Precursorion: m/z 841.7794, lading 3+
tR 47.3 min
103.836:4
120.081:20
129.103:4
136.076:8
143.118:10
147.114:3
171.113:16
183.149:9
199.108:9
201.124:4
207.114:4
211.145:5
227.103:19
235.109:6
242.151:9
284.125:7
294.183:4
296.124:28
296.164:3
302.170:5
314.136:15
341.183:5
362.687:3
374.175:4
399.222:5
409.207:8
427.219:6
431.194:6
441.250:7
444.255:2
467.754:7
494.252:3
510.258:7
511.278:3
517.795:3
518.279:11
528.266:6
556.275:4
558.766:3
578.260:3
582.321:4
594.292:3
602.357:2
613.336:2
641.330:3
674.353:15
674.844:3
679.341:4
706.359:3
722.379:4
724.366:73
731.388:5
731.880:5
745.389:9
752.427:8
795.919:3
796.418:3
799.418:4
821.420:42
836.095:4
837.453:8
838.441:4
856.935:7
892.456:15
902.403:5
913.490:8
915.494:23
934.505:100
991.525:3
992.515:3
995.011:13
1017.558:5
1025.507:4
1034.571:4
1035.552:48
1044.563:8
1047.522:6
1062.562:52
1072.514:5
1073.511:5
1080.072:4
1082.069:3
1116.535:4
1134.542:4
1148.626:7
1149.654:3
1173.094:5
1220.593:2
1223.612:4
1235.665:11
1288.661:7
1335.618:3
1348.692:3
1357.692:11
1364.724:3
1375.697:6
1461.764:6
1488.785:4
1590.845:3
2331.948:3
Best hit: GLAPDKGLYFPESITPLPADFFK [0.99]
Modified residues: none | Molecular formula: C122H179N25O33 | Theoretical neutral mass: 2522.3097 Da | Intensity explained: 74% | Backbone bonds with an ion: 17 of 22 | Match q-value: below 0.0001 | Protein: Threonine synthase (Celly_0286, F0RH83) | Residues the ladder does not order: G1-L2, P4-K6, G7-L8, P18-A19
What each peak is: 147.11 y1; 294.18 y2; 441.25 y3; 556.28 y4; 724.37 y6; 362.69 y6^2+; 837.45 y7; 934.51 y8; 467.75 y8^2+; 1035.55 y9; 518.28 y9^2+; 1148.63 y10; 1235.67 y11; 1364.72 y12; 1461.76 y13; 731.39 y13^2+; 171.11 b2; 242.15 b3; 582.32 b6; 752.43 b8; 915.49 b9; 1062.56 b10; 1288.66 b12; 1375.70 b13; 1488.79 b14; 129.10 y1-18; 706.36 y6-18; 1017.56 y9-18; 674.35 y12-17^2+; 722.38 y13-18^2+; 1590.85 y14-18; 795.92 y14-18^2+; 796.42 y14-17^2+; 1044.56 b10-18; 1357.69 b13-18; 679.34 b13-18^2+; 143.12 a2; 1034.57 a10; 836.10 p-17^3+; 183.15 int PL-28; 199.11 int TP; 201.12 int SI; 211.15 int PL; 227.10 int PE; 284.13 int APD; 296.12 int PES-18; 302.17 int SIT; 314.14 int PES; 341.18 int PDK; 374.18 int FPE; 399.22 int SITP; 427.22 int PESI; 431.19 int PADF; 528.27 int PESIT; 578.26 int PADFF; 641.33 int PLPADF; 120.08 immonium F; 136.08 immonium Y

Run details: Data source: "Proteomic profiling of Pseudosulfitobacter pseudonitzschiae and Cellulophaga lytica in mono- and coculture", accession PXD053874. Species in the dataset: Cellulophaga lytica and Pseudosulfitobacter pseudonitzschiae. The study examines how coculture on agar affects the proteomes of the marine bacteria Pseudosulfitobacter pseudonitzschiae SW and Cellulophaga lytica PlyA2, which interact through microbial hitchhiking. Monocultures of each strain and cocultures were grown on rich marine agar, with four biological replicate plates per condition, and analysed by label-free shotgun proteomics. Sample conditions: material: cells from agar colonies; medium: RMAR agar (1.2% agar). Enzyme: trypsin. Peptides were fragmented with HCD and the spectra were recorded on Orbitrap Exploris 480.